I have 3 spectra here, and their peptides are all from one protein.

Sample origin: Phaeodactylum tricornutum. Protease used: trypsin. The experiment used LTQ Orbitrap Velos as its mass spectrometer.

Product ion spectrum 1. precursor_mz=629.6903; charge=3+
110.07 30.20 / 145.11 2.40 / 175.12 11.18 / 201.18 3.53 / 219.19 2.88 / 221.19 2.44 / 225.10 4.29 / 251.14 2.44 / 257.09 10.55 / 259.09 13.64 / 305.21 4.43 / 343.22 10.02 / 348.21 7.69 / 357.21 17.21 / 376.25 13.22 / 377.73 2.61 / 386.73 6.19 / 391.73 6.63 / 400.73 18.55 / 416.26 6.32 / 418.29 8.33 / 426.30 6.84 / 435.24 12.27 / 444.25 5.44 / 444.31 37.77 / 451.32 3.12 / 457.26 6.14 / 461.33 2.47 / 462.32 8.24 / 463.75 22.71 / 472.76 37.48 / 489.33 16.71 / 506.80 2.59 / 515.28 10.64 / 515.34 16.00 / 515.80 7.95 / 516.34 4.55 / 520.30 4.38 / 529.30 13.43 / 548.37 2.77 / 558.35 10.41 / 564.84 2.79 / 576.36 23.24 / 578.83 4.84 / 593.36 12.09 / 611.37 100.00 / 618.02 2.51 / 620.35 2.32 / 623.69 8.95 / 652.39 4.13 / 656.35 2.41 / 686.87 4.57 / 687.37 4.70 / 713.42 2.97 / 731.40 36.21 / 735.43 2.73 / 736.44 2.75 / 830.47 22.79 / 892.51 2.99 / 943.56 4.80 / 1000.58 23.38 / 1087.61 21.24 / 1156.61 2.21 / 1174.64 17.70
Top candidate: [+304.2054]-AISHSSGLVTDVGALR
How sure: secure
Alternatives: none in contention
Peaks accounted for:
110.07: immonium H
175.12: y1
225.10: internal SH
305.21: tag ion
348.21: b4-H2O(2+)
357.21: b4(2+)
376.25: b1
391.73: b5-H2O(2+)
400.73: b5(2+)
416.26: y4
435.24: b6-H2O(2+)
444.25: b6(2+)
461.33: a2
463.75: b7-H2O(2+)
472.76: b7(2+)
489.33: b2
520.30: b8-H2O(2+)
529.30: b8(2+)
548.37: a3
558.35: b3-H2O
576.36: b3
578.83: b9(2+)
620.35: b10-H2O(2+)
623.69: p-H2O(3+)
656.35: y13(2+)
686.87: b11(2+)
687.37: b11(2+)+i
713.42: b4
731.40: y7
830.47: y8
943.56: y9
1000.58: y10
1087.61: y11
1156.61: y12-H2O
1174.64: y12

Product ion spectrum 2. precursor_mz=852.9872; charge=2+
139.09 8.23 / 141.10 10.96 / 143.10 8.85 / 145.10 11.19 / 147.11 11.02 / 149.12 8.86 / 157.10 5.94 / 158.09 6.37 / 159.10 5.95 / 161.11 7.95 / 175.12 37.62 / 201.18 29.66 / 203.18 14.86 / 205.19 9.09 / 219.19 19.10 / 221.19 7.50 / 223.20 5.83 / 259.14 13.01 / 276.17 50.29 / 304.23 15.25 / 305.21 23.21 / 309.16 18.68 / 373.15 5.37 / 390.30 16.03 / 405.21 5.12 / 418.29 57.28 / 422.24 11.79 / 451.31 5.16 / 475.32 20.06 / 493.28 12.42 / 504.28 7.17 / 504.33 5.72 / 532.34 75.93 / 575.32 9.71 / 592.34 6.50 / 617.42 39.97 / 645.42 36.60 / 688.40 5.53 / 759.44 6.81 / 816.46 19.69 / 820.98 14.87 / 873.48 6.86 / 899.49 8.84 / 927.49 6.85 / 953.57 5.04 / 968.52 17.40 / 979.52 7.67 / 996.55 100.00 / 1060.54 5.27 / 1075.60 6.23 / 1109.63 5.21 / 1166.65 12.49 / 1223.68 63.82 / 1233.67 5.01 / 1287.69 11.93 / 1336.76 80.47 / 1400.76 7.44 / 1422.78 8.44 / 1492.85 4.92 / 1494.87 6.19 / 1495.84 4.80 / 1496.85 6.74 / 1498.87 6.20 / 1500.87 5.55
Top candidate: [+304.2054]-LGGIPM[+15.9949]GAIAVETR
How sure: secure
Alternatives: none in contention
Peaks accounted for:
158.09: y1-NH3
175.12: y1
259.14: y2-NH3
276.17: y2
373.15: internal PM[+15.9949]GA
390.30: a1
405.21: y3
418.29: b1
475.32: b2
504.28: y4
532.34: b3
575.32: y5
617.42: a4
645.42: b4
688.40: y6
759.44: y7
816.46: y8
820.98: p-CH4SO(2+)
899.49: y9-CH4SO
953.57: b8-CH4SO
996.55: y10-CH4SO
1060.54: y10
1109.63: y11-CH4SO
1166.65: y12-CH4SO
1223.68: y13-CH4SO

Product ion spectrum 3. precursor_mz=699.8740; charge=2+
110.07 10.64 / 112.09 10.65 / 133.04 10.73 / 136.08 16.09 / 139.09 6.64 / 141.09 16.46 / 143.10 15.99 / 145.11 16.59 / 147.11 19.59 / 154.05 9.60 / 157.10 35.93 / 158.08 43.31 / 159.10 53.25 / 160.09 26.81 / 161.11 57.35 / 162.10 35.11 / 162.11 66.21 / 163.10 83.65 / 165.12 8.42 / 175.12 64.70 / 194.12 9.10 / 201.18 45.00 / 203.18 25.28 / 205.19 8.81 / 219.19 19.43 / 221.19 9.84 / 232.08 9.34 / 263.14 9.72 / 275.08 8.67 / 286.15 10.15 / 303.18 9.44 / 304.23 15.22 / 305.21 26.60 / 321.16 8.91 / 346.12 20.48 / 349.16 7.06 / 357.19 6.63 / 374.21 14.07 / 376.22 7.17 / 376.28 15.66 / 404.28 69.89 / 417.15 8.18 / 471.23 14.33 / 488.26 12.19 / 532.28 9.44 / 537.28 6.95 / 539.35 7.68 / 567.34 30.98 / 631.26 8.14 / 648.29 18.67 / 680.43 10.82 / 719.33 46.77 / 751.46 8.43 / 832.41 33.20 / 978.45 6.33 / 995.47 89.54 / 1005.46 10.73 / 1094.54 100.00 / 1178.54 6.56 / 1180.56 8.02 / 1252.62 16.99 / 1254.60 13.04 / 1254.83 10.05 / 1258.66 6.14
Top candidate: [+304.2054]-VYIAC[+57.0215]NAGAR
How sure: secure
Alternatives: none in contention
Peaks accounted for:
112.09: immonium R-NH3
133.04: immonium C(cam)
136.08: immonium Y
175.12: y1
286.15: y3-NH3
303.18: y3
346.12: internal AC[+57.0215]N
357.19: y4-NH3
374.21: y4
376.28: a1
404.28: b1
417.15: internal AC[+57.0215]NA
471.23: y5-NH3
488.26: y5
539.35: a2
567.34: b2
631.26: y6-NH3
648.29: y6
680.43: b3
719.33: y7
751.46: b4
832.41: y8
978.45: y9-NH3
995.47: y9

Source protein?
Acetyl-coa carboxylase (ACC1, B7G7S4).